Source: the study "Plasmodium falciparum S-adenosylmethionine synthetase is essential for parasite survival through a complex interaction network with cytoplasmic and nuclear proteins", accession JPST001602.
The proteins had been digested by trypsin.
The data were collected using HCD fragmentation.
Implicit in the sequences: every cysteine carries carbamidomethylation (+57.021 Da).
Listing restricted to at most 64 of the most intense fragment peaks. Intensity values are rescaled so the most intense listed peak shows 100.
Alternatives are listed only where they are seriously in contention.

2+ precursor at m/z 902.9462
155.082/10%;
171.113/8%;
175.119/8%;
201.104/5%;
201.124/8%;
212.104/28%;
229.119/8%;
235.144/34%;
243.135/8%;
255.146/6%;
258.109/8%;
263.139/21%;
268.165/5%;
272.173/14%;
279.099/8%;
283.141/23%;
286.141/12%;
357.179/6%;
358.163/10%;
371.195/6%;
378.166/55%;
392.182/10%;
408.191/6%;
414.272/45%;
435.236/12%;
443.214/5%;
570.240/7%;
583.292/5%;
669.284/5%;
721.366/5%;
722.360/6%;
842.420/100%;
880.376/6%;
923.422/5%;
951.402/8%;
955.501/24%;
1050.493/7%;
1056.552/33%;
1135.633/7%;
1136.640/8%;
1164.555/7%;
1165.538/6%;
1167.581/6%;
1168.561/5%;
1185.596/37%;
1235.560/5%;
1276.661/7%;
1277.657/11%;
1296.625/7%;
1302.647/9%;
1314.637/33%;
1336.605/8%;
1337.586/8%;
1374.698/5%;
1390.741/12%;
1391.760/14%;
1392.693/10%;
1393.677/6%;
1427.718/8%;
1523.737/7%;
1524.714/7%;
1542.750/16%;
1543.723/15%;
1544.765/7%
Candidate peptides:
- VYDLEETLPFYYPR, 99%
Mods: none | Formula: C87H121N17O25 | Monoisotopic mass: 1803.8720 Da | Error: +3.3 ppm | Intensity explained: 56% | Observed mass: 1803.878 Da | Stretches of unproven order: V1-Y2, P9-Y11
Fragment ions:
mz,ion
175.119,y1
201.124,int DL-CO
229.119,int DL
235.144,a2
243.135,int LE
255.146,y2-NH3
263.139,b2
272.173,y2
279.099,int YD
358.163,int DLE
378.166,b3
392.182,int YDL
408.191,int PFY
435.236,y3
842.420,y6
955.501,y7
1056.552,y8
1167.581,y9-H2O
1168.561,y9-NH3
1185.596,y9
1296.625,y10-H2O
1314.637,y10
1427.718,y11
1542.750,y12